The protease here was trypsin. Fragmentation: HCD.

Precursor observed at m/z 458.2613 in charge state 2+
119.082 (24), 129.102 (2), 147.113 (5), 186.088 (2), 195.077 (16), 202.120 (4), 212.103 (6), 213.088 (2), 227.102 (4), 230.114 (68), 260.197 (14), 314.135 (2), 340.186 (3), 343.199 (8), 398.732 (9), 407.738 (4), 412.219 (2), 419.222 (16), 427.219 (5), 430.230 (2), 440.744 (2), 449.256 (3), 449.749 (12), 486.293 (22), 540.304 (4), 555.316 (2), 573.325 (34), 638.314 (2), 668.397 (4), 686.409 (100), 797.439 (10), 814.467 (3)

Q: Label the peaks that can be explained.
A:
147.113	y1
260.197	y2
486.293	y4
573.325	y5
686.409	y6
814.467	y7
407.738	y7(2+)
230.114	b2
343.199	b3
430.230	b4
129.102	y1-H2O
555.316	y5-H2O
668.397	y6-H2O
797.439	y7-NH3
398.732	y7-H2O(2+)
212.103	b2-H2O
213.088	b2-NH3
412.219	b4-H2O
638.314	b6-H2O
202.120	a2
449.256	p-H2O(2+)
449.749	p-NH3(2+)
227.102	PE internal
314.135	SPE internal
340.186	PEI internal
427.219	LSPE internal

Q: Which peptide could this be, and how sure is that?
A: TQLSPEIK
Certainty: near certain
Other contenders: none in contention

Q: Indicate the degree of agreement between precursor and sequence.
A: Since the calculated m/z is 458.2609, the error works out to +0.8 ppm.

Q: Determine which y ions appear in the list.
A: y1, y2, y4, y5, y6 and y7.

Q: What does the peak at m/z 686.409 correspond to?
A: The m/z 686.409 peak is y6, meaning the last 6 residues (LSPEIK), charge 1+.